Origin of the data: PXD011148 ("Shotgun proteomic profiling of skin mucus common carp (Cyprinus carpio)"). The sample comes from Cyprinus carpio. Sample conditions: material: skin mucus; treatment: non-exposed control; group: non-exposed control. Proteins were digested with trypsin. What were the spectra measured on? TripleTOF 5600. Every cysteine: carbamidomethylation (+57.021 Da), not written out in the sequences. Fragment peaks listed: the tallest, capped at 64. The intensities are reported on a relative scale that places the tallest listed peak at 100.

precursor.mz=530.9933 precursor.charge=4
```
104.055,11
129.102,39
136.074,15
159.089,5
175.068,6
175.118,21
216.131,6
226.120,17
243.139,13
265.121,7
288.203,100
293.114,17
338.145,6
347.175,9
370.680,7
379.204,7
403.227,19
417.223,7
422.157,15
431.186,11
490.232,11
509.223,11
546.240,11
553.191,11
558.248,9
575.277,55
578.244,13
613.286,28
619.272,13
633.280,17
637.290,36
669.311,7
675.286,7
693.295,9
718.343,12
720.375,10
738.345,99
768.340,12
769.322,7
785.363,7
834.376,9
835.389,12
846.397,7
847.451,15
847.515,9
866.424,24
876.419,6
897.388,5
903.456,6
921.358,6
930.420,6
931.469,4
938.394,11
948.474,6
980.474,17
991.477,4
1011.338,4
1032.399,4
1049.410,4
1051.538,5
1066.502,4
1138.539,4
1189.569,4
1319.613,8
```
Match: SKYEEMQSSANKYGDDLR
P(correct): 99%
Modified residues: none; Chemical formula: C88H137N25O34S; Share of listed intensity explained: 55%; Bond coverage: 12 of 17; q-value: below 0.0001; Residues the ladder does not order: S1-K2, M6-Q7, S9-A10, G14-D15
Matched peaks: immonium M = 104.055 | immonium Y = 136.074 | y1 = 175.118 | b2 = 216.131 | y2 = 288.203 | int. YE = 293.114 | b3 = 379.204 | y3 = 403.227 | b4-H2O = 490.232 | int. YEEM = 553.191 | y5-NH3 = 558.248 | y5 = 575.277 | y11++ = 613.286 | b5-H2O = 619.272 | b5 = 637.290 | y6 = 738.345 | y7 = 866.424 | y8 = 980.474 | y10 = 1138.539